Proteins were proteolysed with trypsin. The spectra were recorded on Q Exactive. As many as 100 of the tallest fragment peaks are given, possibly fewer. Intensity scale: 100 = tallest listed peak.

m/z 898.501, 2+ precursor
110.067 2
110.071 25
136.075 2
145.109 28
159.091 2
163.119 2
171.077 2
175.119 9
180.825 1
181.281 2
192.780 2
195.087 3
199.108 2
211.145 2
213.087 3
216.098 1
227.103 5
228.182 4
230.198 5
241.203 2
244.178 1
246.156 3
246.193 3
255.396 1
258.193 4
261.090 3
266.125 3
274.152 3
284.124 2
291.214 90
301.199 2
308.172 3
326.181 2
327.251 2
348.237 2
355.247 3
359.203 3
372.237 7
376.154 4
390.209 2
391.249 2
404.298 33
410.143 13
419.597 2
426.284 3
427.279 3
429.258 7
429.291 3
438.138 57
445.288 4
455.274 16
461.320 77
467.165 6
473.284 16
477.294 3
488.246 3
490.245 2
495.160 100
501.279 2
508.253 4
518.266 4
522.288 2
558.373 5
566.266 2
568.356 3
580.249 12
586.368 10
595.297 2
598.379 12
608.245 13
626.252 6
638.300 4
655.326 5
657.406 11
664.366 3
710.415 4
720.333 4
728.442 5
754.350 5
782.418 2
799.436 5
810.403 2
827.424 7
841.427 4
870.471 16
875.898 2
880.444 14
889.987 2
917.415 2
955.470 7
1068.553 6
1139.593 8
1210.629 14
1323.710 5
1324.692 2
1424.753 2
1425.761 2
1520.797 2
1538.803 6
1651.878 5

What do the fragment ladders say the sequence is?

With a charge of 2+, the precursor at m/z 898.501 amounts to 1794.987 Da as a neutral molecule.

y ladder as read from the C-terminus, with water plus a proton (19.018) as the base:
y1 175.119: +156.101 = R
y3 390.209: +215.090 = a gap that may be N + T, or Q + S (this step gives no order)
y4 518.266: +128.057 = Q
y5 655.326: +137.060 = H
y7 841.427: +186.101 = a gap that may be S + V (this step gives no order)
y8 955.470: +114.043 = N
y9 1068.553: +113.083 = L/I
y10 1139.593: +71.040 = A
y11 1210.629: +71.036 = A
y12 1323.710: +113.081 = L/I
y13 1424.753: +101.043 = T
y 1538.803: +114.050 = perhaps N, or G + G
From the end of the y ladder to the whole peptide (MH+): 257.19 = L/I with the terminal +144.10

The b series goes from the N-terminus, and its starting value is a proton (1.007):
b1 258.193: +257.186 = L/I with the terminal +144.10
b 372.237: +114.044 = perhaps N, or G + G
b 473.284: +101.047 = T
b 586.368: +113.084 = L/I
b 657.406: +71.038 = A
b 728.442: +71.036 = A

What the steps support is (+144.10)-L(114.044 Da)TLAALN(186.101 Da)HQ(215.090 Da)R; they leave the rest open. L stands for leucine or isoleucine, which have the same mass.

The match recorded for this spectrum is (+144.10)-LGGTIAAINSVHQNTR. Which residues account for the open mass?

114.044: GG, 114.043 by calculation
186.101: SV, 186.100 by calculation
215.090: NT, 215.091 by calculation
The peptide's calculated mass is 1794.982 Da.

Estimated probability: 99%
Fragment annotation:
- H immonium, 110.071
- tag ion, 145.109
- y1, 175.119
- int GGT, 216.098
- a1, 230.198
- b1, 258.193
- b3, 372.237
- y3, 390.209
- a4, 445.288
- b4-H2O, 455.274
- b4, 473.284
- y4, 518.266
- a5, 558.373
- b5-H2O, 568.356
- b5, 586.368
- y5-NH3, 638.300
- y5, 655.326
- b6, 657.406
- b7, 728.442
- y7, 841.427
- precursor-NH3++, 889.987
- y8, 955.470
- y9, 1068.553
- y10, 1139.593
- y11, 1210.629
- y12, 1323.710
- y13, 1424.753
- y13 isotope, 1425.761
- y15-H2O, 1520.797
- y15, 1538.803